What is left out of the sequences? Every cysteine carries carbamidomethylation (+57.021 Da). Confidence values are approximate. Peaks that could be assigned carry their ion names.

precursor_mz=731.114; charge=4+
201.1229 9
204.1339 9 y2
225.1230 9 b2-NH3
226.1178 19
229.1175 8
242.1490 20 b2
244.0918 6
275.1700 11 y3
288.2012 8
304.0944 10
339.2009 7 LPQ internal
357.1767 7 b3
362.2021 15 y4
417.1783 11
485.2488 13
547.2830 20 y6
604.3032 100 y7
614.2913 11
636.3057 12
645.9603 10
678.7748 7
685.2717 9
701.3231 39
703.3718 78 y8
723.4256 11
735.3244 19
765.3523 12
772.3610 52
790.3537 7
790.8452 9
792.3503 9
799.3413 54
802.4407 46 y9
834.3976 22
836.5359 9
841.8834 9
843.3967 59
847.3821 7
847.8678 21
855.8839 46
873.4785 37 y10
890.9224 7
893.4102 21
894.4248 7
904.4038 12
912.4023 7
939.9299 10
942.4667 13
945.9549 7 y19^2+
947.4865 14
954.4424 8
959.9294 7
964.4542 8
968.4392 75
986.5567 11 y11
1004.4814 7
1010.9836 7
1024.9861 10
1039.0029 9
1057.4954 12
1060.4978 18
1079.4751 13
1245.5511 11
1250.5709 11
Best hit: LQDAFSAIGQNADLDLPQIAVVGGQSAGK + a calcium ion in place of two protons (+37.947 Da) (site open) (0.40)

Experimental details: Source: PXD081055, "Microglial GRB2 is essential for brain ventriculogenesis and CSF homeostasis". The sample was obtained from Mus musculus. Sample conditions: material: whole brain; genotype: wild type (Grb2 fl/fl control). Enzymatic digestion was performed using trypsin. Tandem mass spectra were obtained on Q Exactive Plus by means of HCD fragmentation.